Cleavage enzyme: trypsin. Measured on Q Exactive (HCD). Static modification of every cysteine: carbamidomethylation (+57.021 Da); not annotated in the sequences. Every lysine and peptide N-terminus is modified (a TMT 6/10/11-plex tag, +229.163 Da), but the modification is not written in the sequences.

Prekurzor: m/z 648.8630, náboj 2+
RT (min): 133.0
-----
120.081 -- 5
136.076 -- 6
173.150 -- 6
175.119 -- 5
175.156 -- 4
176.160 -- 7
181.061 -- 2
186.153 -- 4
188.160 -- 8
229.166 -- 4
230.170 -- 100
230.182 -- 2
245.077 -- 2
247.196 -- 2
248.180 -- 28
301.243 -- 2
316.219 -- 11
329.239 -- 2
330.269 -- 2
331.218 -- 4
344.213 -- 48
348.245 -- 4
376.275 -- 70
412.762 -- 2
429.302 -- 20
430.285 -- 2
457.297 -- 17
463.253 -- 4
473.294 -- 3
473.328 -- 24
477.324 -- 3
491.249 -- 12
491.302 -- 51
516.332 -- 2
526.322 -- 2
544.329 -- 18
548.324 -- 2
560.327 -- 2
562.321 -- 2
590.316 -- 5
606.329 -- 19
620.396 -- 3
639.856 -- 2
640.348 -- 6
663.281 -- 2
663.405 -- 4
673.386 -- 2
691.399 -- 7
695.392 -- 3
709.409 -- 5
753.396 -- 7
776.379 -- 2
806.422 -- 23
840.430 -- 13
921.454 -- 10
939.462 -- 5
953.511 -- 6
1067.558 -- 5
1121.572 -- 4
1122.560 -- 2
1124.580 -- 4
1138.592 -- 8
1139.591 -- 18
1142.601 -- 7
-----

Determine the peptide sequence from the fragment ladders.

For the precursor at m/z 648.8630 in charge state 2+, the neutral mass is 1295.711 Da.

The y ladder begins at 19.018 (water plus a proton) and is read from the C-terminus:
y1 376.275: +357.257 = K(+229.16)
y2 491.302: +115.027 = D
y3 606.329: +115.027 = a mass that would fit D
y4 753.396: +147.067 = F
y5 840.430: +87.034 = S
y6 953.511: +113.081 = L/I
The gap from the last y ion to the whole peptide (MH+) is 343.21, which corresponds to N with the terminal +229.16

b ions in order from the N-terminus, measured from a proton (1.007):
b1 344.213: +343.206 = N with the terminal +229.16
b2 457.297: +113.084 = L/I
b3 544.329: +87.032 = S
b4 691.399: +147.070 = F
b5 806.422: +115.023 = a mass that would fit D
b6 921.454: +115.032 = D
Subtracting water and the last b ion from MH+: 357.25 = K(+229.16)

From these steps alone: NLSF[115.023]DK. Mass does not tell L from I, so L stands for either.

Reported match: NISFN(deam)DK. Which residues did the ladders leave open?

115.023 = N(deam) (calculated 115.027)
The peptide's calculated mass is 1295.713 Da.

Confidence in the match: 0.99
Peaks accounted for: {"immonium F": 120.081, "cleaved tag": 230.170, "a1": 316.219, "b1": 344.213, "y1": 376.275, "a2": 429.302, "b2": 457.297, "y2-H2O": 473.294, "y2": 491.302, "a3": 516.332, "b3-H2O": 526.322, "b3": 544.329, "y3": 606.329, "p-H2O++": 639.856, "p-NH3++": 640.348, "a4": 663.405, "b4-H2O": 673.386, "b4": 691.399, "y4": 753.396, "b5": 806.422, "y5": 840.430, "b6": 921.454, "y6": 953.511}